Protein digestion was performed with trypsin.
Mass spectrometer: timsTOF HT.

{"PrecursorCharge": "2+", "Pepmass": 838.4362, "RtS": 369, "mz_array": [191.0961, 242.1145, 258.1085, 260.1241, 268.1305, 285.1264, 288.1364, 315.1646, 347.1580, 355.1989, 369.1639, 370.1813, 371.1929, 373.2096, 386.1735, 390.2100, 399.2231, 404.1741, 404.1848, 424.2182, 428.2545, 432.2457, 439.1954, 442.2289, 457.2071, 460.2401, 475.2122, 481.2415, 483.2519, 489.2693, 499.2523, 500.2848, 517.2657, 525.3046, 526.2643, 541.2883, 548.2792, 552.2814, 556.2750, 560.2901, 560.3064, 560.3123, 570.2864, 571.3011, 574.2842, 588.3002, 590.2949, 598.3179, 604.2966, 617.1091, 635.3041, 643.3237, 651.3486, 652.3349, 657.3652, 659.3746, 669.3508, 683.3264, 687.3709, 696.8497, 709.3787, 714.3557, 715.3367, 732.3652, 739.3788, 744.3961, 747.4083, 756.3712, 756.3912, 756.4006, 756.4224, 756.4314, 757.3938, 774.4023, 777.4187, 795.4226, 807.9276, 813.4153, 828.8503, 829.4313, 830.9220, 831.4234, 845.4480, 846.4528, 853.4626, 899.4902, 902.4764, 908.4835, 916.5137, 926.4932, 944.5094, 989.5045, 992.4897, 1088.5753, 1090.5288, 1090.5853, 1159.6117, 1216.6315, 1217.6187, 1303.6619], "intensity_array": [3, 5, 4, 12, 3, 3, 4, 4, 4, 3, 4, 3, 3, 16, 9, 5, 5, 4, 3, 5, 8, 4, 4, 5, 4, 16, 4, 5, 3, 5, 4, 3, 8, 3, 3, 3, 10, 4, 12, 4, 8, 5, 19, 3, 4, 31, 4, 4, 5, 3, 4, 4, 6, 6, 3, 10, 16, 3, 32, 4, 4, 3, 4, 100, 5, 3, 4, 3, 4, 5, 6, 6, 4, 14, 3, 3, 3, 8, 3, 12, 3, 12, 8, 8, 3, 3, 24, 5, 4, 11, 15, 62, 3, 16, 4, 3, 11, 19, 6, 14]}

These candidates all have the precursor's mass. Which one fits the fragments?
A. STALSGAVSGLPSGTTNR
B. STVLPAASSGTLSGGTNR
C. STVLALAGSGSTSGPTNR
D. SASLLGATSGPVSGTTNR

A; STALSGAVSGLPSGTTNR.

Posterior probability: 0.99
Matched peaks:
  390.2100 y3+
  548.2792 y5+
  732.3652 y7+
  845.4480 y8+
  902.4764 y9+
  989.5045 y10+
  1088.5753 y11+
  1159.6117 y12+
  1216.6315 y13+
  1303.6619 y14+
  652.3349 y14++
  744.3961 y16++
  260.1241 b3+
  373.2096 b4+
  460.2401 b5+
  517.2657 b6+
  588.3002 b7+
  687.3709 b8+
  774.4023 b9+
  831.4234 b10+
  944.5094 b11+
  714.3557 y7-H2O+
  715.3367 y7-NH3+
  571.3011 y12-H2O++
  643.3237 y14-H2O++
  242.1145 b3-H2O+
  355.1989 b4-H2O+
  442.2289 b5-H2O+
  499.2523 b6-H2O+
  570.2864 b7-H2O+
  669.3508 b8-H2O+
  756.3912 b9-H2O+
  813.4153 b10-H2O+
  926.4932 b11-H2O+
  432.2457 a5+
  489.2693 a6+
  560.3064 a7+
  659.3746 a8+
  916.5137 a11+
  829.4313 p-H2O++
  315.1646 int(SGAV)
  347.1580 int(SGTT)
  846.4528 y8+ isotope